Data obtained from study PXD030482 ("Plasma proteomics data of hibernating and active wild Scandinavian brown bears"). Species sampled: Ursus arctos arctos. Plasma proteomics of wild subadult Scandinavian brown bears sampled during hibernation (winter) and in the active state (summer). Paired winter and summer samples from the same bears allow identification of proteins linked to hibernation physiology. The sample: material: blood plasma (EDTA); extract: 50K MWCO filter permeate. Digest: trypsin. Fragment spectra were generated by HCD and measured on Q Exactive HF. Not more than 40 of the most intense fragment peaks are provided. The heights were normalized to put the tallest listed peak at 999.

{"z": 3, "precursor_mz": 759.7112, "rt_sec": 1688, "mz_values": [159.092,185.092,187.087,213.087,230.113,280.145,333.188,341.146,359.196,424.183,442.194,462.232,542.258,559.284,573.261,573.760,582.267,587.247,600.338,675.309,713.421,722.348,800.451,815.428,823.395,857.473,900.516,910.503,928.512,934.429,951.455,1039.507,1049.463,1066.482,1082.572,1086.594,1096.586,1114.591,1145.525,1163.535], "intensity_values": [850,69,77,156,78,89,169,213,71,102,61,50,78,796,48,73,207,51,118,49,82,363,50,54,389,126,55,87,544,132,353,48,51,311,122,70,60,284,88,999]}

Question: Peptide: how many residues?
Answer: 20 amino acid residues.

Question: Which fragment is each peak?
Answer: 333.188 (y3), 462.232 (y4), 559.284 (y5), 280.145 (y5++), 722.348 (y6), 823.395 (y7), 951.455 (y8), 1066.482 (y9), 1163.535 (y10), 582.267 (y10++), 675.309 (y11++), 600.338 (b5), 713.421 (b6), 800.451 (b7), 857.473 (b8), 928.512 (b9), 1114.591 (b10), 542.258 (y5-NH3), 934.429 (y8-NH3), 1049.463 (y9-NH3), 1145.525 (y10-H2O), 573.261 (y10-H2O++), 573.760 (y10-NH3++), 910.503 (b9-H2O), 1096.586 (b10-H2O), 900.516 (a9), 1086.594 (a10), 185.092 (internal-PD-CO), 213.087 (internal-PD), 230.113 (internal-QT), 341.146 (internal-PDQ), 442.194 (internal-PDQT), 159.092 (immonium W)

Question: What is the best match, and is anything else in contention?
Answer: KQTEILSGAWPDQTYPEGTR
Match confidence: confident, 99%
Other candidates: none

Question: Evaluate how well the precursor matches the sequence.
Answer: Error +2.0 ppm vs. calculated m/z 759.7097.

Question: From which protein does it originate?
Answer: Complement factor H (A0A452QFT4, Ursus americanus), residues 28 to 47; the same sequence is also encoded elsewhere (other genes: 9).

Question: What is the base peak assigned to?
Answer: What appears at m/z 1163.535 is y10, namely the last 10 residues (PDQTYPEGTR), charge 1+.

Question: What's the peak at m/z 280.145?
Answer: That peak, m/z 280.145, is y5++: the last 5 residues (PEGTR), charge 2+.